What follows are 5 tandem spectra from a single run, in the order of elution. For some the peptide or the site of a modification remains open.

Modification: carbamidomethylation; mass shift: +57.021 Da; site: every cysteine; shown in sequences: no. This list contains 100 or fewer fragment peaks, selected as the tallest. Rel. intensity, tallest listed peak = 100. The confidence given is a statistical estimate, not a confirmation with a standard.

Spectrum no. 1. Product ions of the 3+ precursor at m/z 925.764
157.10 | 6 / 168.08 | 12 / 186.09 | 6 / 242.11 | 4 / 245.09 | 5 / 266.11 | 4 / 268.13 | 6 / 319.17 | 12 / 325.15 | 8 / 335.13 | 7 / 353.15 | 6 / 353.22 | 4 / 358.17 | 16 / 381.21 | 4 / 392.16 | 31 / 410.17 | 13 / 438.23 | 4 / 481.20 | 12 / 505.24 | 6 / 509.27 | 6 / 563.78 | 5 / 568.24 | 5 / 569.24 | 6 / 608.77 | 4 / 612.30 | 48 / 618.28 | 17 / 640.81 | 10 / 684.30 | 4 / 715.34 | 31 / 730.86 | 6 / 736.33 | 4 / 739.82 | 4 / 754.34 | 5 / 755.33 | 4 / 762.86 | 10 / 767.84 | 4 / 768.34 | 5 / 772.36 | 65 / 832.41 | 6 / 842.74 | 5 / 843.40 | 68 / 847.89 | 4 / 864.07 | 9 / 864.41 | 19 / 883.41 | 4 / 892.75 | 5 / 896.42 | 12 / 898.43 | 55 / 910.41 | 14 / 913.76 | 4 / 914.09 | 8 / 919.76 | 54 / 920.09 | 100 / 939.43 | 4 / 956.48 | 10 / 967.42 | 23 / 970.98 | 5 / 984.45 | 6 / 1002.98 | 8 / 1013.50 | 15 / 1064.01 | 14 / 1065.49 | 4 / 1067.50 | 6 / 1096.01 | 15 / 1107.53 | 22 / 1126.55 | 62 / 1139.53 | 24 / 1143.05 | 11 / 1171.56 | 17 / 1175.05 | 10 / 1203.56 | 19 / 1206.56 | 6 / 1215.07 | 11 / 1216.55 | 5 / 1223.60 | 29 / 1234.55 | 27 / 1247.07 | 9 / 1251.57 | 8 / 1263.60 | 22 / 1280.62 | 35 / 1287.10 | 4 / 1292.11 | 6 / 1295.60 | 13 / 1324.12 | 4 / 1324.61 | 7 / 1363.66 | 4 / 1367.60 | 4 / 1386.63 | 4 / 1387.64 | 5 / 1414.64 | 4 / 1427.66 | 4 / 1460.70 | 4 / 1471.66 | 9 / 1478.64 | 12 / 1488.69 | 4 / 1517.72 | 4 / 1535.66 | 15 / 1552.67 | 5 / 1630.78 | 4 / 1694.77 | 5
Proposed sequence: QGPSGASGERGPP[+15.9949]GPM[+15.9949]GPP[+15.9949]GLAGPP[+15.9949]GESGR
P(correct): 50%
Other candidates: QGPSGASGERGPP[+15.9949]GP[+15.9949]MGPP[+15.9949]GLAGPP[+15.9949]GESGR (confidence 20%)
Identified fragments (first sequence):
m/z 319.17: y3
m/z 505.24: y5
m/z 618.28: y6
m/z 715.34: y7
m/z 358.17: y7(2+)
m/z 772.36: y8
m/z 843.40: y9
m/z 956.48: y10
m/z 1013.50: y11
m/z 1126.55: y12
m/z 563.78: y12(2+)
m/z 1223.60: y13
m/z 612.30: y13(2+)
m/z 1280.62: y14
m/z 640.81: y14(2+)
m/z 1427.66: y15
m/z 762.86: y16(2+)
m/z 1694.77: y18
m/z 847.89: y18(2+)
m/z 896.42: y19(2+)
m/z 1002.98: y21(2+)
m/z 1067.50: y22(2+)
m/z 1096.01: y23(2+)
m/z 1139.53: y24(2+)
m/z 1175.05: y25(2+)
m/z 1203.56: y26(2+)
m/z 1247.07: y27(2+)
m/z 1295.60: y28(2+)
m/z 864.07: y28(3+)
m/z 1324.12: y29(2+)
m/z 186.09: b2
m/z 984.45: b11
m/z 1251.57: b14
m/z 1552.67: b17
m/z 910.41: b20(2+)
m/z 754.34: y8-H2O
m/z 755.33: y8-NH3
m/z 1206.56: y13-NH3
m/z 1263.60: y14-NH3
m/z 1363.66: y15-CH4SO
m/z 1460.70: y16-CH4SO
m/z 730.86: y16-CH4SO(2+)
m/z 1517.72: y17-CH4SO
m/z 1630.78: y18-CH4SO
m/z 970.98: y21-CH4SO(2+)
m/z 1064.01: y23-CH4SO(2+)
m/z 1107.53: y24-CH4SO(2+)
m/z 1143.05: y25-CH4SO(2+)
m/z 1171.56: y26-CH4SO(2+)
m/z 1215.07: y27-CH4SO(2+)
m/z 1287.10: y28-NH3(2+)
m/z 1292.11: y29-CH4SO(2+)
m/z 168.08: b2-H2O
m/z 266.11: b3-NH3
m/z 353.15: b4-NH3
m/z 410.17: b5-NH3
m/z 481.20: b6-NH3
m/z 568.24: b7-NH3
m/z 967.42: b11-NH3
m/z 1234.55: b14-NH3
m/z 1478.64: b16-NH3
m/z 739.82: b16-NH3(2+)
m/z 1488.69: b17-CH4SO
m/z 1535.66: b17-NH3
m/z 767.84: b17-H2O(2+)
m/z 919.76: precursor-H2O(3+)
m/z 920.09: precursor-NH3(3+)
m/z 242.11: int(GPS)
m/z 245.09: int(PM[+15.9949])
m/z 268.13: int(GPP[+15.9949])
m/z 325.15: int(GPP[+15.9949]G)
m/z 381.21: int(PP[+15.9949]GL)
m/z 509.27: int(PP[+15.9949]GLAG)
m/z 569.24: int(PP[+15.9949]GPM[+15.9949]G)
m/z 768.34: b17-H2O(2+) M+1
m/z 864.41: y28(3+) M+1
m/z 1324.61: y29(2+) M+1

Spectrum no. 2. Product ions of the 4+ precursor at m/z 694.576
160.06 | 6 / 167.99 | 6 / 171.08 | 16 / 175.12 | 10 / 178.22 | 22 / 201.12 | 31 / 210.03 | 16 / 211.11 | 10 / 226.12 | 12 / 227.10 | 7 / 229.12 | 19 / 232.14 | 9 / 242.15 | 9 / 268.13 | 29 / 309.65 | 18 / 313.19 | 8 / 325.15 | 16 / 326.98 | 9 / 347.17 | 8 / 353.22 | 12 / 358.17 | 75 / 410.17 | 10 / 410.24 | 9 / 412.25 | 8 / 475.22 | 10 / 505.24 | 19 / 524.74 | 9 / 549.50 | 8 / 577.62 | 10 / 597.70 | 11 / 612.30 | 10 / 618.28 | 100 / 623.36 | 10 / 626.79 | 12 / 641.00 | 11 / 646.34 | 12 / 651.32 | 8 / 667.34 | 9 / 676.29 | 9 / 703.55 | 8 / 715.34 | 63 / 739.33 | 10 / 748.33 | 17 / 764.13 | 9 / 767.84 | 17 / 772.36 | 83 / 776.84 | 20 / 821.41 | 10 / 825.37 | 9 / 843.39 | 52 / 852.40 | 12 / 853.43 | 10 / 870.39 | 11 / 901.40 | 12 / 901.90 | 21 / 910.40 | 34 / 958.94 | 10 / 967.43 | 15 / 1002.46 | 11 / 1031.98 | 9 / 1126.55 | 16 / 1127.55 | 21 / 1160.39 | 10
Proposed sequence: QGPSGASGERGPP[+15.9949]GPM[+15.9949]GPP[+15.9949]GLAGPP[+15.9949]GESGR
P(correct): 20%
Other candidates: QGPSGASGERGPP[+15.9949]GP[+15.9949]MGPP[+15.9949]GLAGPP[+15.9949]GESGR (confidence 5%); QGPSGASGERGP[+15.9949]P[+15.9949]GPMGPP[+15.9949]GLAGPP[+15.9949]GESGR (confidence 5%)
Identified fragments (first sequence):
m/z 175.12: y1
m/z 232.14: y2
m/z 505.24: y5
m/z 618.28: y6
m/z 309.65: y6(2+)
m/z 715.34: y7
m/z 358.17: y7(2+)
m/z 772.36: y8
m/z 843.39: y9
m/z 1126.55: y12
m/z 612.30: y13(2+)
m/z 748.33: b16(2+)
m/z 776.84: b17(2+)
m/z 825.37: b18(2+)
m/z 910.40: b20(2+)
m/z 1002.46: b22(2+)
m/z 410.17: b5-NH3
m/z 739.33: b16-H2O(2+)
m/z 767.84: b17-H2O(2+)
m/z 901.40: b20-H2O(2+)
m/z 171.08: int(P[+15.9949]G)
m/z 211.11: int(PP[+15.9949])
m/z 226.12: int(AGP)
m/z 242.15: int(GLA)
m/z 268.13: int(GPP[+15.9949])
m/z 325.15: int(GPP[+15.9949]G)
m/z 901.90: b20-H2O(2+) M+1
m/z 1127.55: y12 M+1

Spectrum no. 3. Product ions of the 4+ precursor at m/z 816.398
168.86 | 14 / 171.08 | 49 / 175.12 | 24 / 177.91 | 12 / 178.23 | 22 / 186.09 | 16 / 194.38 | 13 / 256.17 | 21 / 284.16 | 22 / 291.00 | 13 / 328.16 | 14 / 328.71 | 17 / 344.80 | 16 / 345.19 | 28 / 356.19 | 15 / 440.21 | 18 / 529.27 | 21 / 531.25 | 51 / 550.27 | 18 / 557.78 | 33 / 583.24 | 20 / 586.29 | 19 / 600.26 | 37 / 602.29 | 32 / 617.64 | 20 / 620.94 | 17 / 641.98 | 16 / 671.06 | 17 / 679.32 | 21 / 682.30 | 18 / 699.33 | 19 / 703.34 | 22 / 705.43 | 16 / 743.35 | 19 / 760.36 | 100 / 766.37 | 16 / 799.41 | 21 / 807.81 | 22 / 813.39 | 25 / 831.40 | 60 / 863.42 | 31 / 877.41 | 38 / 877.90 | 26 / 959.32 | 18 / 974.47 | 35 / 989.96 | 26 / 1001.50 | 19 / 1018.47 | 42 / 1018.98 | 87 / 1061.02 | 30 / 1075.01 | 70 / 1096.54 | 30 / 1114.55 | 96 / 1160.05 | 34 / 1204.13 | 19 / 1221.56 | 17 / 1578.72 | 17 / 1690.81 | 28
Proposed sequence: GESGKP[+15.9949]GANGLSGERGP[+15.9949]P[+15.9949]GPQGLP[+15.9949]GLAGTAGEP[+15.9949]GR
P(correct): 30%
Other candidates: none
Identified fragments:
m/z 175.12: y1
m/z 345.19: y3
m/z 531.25: y5
m/z 602.29: y6
m/z 703.34: y7
m/z 760.36: y8
m/z 831.40: y9
m/z 1001.50: y11
m/z 1114.55: y12
m/z 557.78: y12(2+)
m/z 1096.54: y23(2+)
m/z 877.41: b19(2+)
m/z 989.96: b21(2+)
m/z 1018.47: b22(2+)
m/z 679.32: b22(3+)
m/z 1075.01: b23(2+)
m/z 1160.05: b25(2+)
m/z 328.16: y3-NH3
m/z 813.39: y9-H2O
m/z 171.08: int(P[+15.9949]G)
m/z 186.09: int(AN)
m/z 284.16: int(GLP[+15.9949])
m/z 356.19: int(GKP[+15.9949]G)
m/z 1018.98: b22(2+) M+1

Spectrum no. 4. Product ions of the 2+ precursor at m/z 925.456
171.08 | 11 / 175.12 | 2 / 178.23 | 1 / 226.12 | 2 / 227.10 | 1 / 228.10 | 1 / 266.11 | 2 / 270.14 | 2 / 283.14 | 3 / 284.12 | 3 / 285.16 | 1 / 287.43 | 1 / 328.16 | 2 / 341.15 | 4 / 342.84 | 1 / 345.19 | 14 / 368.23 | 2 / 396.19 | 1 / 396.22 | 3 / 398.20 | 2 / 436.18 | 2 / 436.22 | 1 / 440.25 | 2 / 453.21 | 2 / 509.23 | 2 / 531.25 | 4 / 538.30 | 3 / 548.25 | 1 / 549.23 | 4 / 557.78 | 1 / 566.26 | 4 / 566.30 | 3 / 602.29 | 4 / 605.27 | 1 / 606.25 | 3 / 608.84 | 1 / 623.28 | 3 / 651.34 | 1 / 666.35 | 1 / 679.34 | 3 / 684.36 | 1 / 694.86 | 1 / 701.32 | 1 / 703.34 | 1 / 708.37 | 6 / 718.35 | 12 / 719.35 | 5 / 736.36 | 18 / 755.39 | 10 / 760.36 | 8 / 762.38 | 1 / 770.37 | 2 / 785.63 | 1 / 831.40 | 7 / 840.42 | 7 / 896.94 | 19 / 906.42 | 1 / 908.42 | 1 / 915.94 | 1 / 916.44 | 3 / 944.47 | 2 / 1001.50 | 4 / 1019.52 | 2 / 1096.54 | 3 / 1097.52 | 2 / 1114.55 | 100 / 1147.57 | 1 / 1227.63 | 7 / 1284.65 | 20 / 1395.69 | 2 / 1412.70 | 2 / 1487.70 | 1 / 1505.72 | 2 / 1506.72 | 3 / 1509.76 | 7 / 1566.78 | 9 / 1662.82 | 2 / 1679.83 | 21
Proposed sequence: GP[+15.9949]P[+15.9949]GPQGLP[+15.9949]GLAGTAGEP[+15.9949]GR
P(correct): 75%
Other candidates: none
Identified fragments:
m/z 175.12: y1
m/z 345.19: y3
m/z 531.25: y5
m/z 602.29: y6
m/z 703.34: y7
m/z 760.36: y8
m/z 831.40: y9
m/z 944.47: y10
m/z 1001.50: y11
m/z 1114.55: y12
m/z 557.78: y12(2+)
m/z 1227.63: y13
m/z 1284.65: y14
m/z 1412.70: y15
m/z 1509.76: y16
m/z 755.39: y16(2+)
m/z 1566.78: y17
m/z 1679.83: y18
m/z 840.42: y18(2+)
m/z 896.94: y19(2+)
m/z 171.08: b2
m/z 284.12: b3
m/z 341.15: b4
m/z 566.26: b6
m/z 623.28: b7
m/z 736.36: b8
m/z 906.42: b10
m/z 1019.52: b11
m/z 1147.57: b13
m/z 1505.72: b17
m/z 328.16: y3-NH3
m/z 1096.54: y12-H2O
m/z 1097.52: y12-NH3
m/z 1395.69: y15-NH3
m/z 1662.82: y18-NH3
m/z 266.11: b3-H2O
m/z 548.25: b6-H2O
m/z 549.23: b6-NH3
m/z 605.27: b7-H2O
m/z 606.25: b7-NH3
m/z 718.35: b8-H2O
m/z 1487.70: b17-H2O
m/z 708.37: a8
m/z 916.44: precursor-H2O(2+)
m/z 226.12: int(PQ)
m/z 227.10: int(P[+15.9949]P[+15.9949])
m/z 283.14: int(GPQ)
m/z 396.19: int(P[+15.9949]GPQ)
m/z 396.22: int(PQGL)
m/z 453.21: int(P[+15.9949]GPQG)
m/z 509.23: int(P[+15.9949]P[+15.9949]GPQ)
m/z 566.30: int(P[+15.9949]GPQGL)
m/z 1506.72: b17 M+1

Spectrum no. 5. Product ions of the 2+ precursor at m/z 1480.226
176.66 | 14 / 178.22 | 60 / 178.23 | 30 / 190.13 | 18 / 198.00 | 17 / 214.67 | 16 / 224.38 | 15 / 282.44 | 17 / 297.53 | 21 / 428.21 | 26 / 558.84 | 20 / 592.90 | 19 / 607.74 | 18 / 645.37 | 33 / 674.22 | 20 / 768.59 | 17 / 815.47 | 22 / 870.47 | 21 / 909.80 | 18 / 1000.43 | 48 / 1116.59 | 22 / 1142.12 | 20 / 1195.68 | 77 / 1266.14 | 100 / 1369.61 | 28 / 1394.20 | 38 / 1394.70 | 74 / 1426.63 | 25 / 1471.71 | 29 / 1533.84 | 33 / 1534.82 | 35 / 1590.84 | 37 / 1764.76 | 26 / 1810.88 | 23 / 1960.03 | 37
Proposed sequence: GDAGQP[+15.9949]GEKGSP[+15.9949]GAQGPP[+15.9949]GAP[+15.9949]GPLGIAGITGAR
P(correct): 35%
Other candidates: none
Identified fragments:
m/z 645.37: y7
m/z 815.47: y9
m/z 1195.68: y13
m/z 1533.84: y17
m/z 1590.84: y18
m/z 1960.03: y22
m/z 1116.59: y25(2+)
m/z 1266.14: y28(2+)
m/z 1394.20: y31(2+)
m/z 1000.43: b11
m/z 1369.61: b15
m/z 1426.63: b16
m/z 1764.76: b20
m/z 1471.71: precursor-NH3(2+)
m/z 428.21: int(P[+15.9949]GEK)
m/z 1394.70: y31(2+) M+1

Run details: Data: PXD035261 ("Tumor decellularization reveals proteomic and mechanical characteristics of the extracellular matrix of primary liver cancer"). Sample organism: Homo sapiens. For digestion, trypsin was used. Instrument: Orbitrap Fusion Lumos (fragmentation by HCD).